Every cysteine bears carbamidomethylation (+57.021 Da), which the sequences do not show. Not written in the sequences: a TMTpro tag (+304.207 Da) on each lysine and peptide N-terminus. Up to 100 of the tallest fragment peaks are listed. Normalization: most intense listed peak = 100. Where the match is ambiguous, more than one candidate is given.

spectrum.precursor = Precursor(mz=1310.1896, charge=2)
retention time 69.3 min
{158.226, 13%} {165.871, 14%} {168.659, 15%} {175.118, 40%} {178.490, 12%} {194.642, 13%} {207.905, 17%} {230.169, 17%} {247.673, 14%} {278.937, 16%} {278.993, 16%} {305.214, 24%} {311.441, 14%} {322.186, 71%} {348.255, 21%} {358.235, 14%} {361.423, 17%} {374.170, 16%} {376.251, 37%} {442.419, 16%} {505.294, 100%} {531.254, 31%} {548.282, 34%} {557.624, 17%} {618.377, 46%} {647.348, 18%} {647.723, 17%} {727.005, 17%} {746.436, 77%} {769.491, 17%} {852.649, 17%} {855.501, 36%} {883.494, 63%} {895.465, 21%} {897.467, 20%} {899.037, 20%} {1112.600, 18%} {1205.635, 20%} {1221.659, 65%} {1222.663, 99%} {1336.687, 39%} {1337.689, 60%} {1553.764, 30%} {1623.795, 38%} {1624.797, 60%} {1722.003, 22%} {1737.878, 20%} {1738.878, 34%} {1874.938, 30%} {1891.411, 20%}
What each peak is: 175.118 (y1) | 322.186 (y2) | 548.282 (y4) | 647.348 (y5) | 895.465 (y7) | 1221.659 (y10) | 1336.687 (y11) | 1623.795 (y14) | 376.251 (b1) | 505.294 (b2) | 618.377 (b3) | 746.436 (b4) | 883.494 (b5) | 531.254 (y4-NH3) | 348.255 (a1) | 855.501 (a5) | 374.170 (internal PEF) | 305.214 (cleaved tag) | 1337.689 (y11 M+1) | 1624.797 (y14 M+1)
Plausible peptides: {"AELQHIATDDNLVFTVPEFR": "99%"}
Formula: C112[13C]7H184N28[15N]2O36 | Monoisotopic mass: 2618.3665 Da | Precursor error: -0.7 ppm | Matched intensity: 59% | Backbone bonds with an ion: 13 of 19 | From protein: Collagen alpha-3(VI) chain (COL6A3, P12111) | Location: 387-406

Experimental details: Sampled organism(s): Homo sapiens. Conditions of this sample: strain: IMR-90; material: lung fibroblast culture supernatant (secretome); method: TMT multiplexed, Orbitrap Fusion Lumos; extract: tryptic peptides. Digestion enzyme: trypsin.